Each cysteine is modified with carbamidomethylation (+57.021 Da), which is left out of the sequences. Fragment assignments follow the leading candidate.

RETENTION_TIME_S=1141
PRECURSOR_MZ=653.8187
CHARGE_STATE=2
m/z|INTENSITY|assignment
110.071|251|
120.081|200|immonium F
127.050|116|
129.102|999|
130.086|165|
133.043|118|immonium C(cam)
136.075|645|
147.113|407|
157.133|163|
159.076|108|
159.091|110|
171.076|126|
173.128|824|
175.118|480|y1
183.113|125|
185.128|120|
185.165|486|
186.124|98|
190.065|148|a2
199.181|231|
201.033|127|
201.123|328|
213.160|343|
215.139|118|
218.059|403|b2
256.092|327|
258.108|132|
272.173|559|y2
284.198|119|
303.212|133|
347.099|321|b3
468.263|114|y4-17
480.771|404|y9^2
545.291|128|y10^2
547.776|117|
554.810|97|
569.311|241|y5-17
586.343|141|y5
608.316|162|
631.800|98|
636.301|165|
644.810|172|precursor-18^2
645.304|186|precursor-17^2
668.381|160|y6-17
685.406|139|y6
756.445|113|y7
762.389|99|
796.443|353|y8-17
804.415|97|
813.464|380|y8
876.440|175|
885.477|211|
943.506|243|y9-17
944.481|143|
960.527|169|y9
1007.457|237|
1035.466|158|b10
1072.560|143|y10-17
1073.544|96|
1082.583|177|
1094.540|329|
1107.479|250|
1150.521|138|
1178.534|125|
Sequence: GCEFGAVTGRPR
Confidence: confident, 99%
Modified residues: only the fixed ones
Calculated monoisotopic mass: 1305.6248 Da
Precursor error: -1.5 ppm
Intensity explained: 37%
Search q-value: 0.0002

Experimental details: The sample: organism: human gut metagenome; material: feces (ex vivo cultured gut microbiota). The digest was prepared with trypsin. Spectra from Orbitrap Exploris 480, fragmentation method HCD.